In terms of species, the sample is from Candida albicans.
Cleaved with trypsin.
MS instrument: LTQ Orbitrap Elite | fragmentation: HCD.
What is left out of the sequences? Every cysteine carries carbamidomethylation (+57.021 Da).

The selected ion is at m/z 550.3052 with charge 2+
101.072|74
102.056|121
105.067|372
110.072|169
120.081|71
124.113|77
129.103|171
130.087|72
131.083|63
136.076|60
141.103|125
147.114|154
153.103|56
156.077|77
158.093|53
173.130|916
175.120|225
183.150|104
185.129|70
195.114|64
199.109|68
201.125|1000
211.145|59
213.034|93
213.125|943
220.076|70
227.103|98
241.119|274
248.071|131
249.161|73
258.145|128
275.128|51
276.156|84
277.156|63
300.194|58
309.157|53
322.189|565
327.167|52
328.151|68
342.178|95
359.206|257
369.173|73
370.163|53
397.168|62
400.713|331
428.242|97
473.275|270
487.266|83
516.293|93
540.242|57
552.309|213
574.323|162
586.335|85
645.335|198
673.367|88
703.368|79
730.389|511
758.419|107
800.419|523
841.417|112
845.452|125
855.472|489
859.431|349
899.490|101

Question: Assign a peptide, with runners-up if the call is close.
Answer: TVVPETPTQK
Conf.: 0.99
Close rivals: none found

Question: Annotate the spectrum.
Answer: b_2 201.125; a_2 173.130; y_7 800.419; y_7^2 400.713; y_4 473.275; y_1-H2O 129.103; y_5 574.323; y_1 147.114; y_2-NH3 258.145; E immonium 102.056; y_8 899.490; y_6 703.368; Q immonium 101.072; y_1-NH3 130.087; int(PET) 328.151; b_3 300.194; int(PTQ-H2O) 309.157; int(PTQ) 327.167

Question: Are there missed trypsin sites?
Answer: No, none.

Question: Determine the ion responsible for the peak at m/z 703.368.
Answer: The peak at m/z 703.368 comes from y_6, that is, the last 6 residues (ETPTQK), charge 1+.